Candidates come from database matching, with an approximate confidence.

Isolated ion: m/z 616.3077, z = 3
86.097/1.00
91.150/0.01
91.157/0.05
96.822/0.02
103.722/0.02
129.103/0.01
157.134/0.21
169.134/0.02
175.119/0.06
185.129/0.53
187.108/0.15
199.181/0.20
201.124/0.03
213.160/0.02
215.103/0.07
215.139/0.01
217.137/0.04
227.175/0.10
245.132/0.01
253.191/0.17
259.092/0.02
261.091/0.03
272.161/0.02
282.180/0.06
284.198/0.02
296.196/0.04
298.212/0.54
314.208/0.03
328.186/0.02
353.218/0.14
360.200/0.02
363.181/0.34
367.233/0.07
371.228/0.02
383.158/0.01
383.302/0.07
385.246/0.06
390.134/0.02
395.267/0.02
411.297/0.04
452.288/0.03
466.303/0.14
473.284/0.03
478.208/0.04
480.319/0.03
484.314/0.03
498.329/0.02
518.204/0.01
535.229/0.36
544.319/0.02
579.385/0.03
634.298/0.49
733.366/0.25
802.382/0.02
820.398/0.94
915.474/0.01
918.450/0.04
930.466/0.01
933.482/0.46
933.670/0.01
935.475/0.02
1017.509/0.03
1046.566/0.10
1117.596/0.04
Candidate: DVLMEEIVANYHANTK
Posterior probability: 0.90
Modifications: none | Elemental formula: C80H127N21O27S | Theoretical neutral mass: 1845.8931 Da | Mass error: +4.4 ppm | Intensity explained: 21% | Cleavages seen: 5 of 15 | Protein match: Phosphate acetyltransferase (pta, P0A9M8) | Species: Escherichia coli | Residues the ladder does not order: D1-V2, M4-I7, A9-N10, Y11-K16
Identified fragments: 86.10 imm(L/I) | 733.37 y6+ | 187.11 a2+ | 215.10 b2+ | 918.45 y8+ | 1017.51 y9+ | 328.19 b3+ | 284.20 IVA internal | 390.13 MEE internal | 129.10 y1-H2O+
Probably mixed in: LAIISVVGDGMR (2+), giving 175.12 y1+ | 185.13 b2+ | 298.21 b3+ | 363.18 y3+ | 411.30 b4+ | 478.21 y4+ | 498.33 b5+ | 535.23 y5+ | 634.30 y6+ | 820.40 y8+ | 933.48 y9+ | 1046.57 y10+ | 1117.60 y11+

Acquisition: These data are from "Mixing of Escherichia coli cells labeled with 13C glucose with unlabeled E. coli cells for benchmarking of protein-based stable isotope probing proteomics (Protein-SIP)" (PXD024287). The sample originates from Escherichia coli. Conditions of this sample: strain: K-12; material: cell pellet; medium: M9 minimal medium with glucose. Protease: trypsin. Measured on Q Exactive Plus (HCD).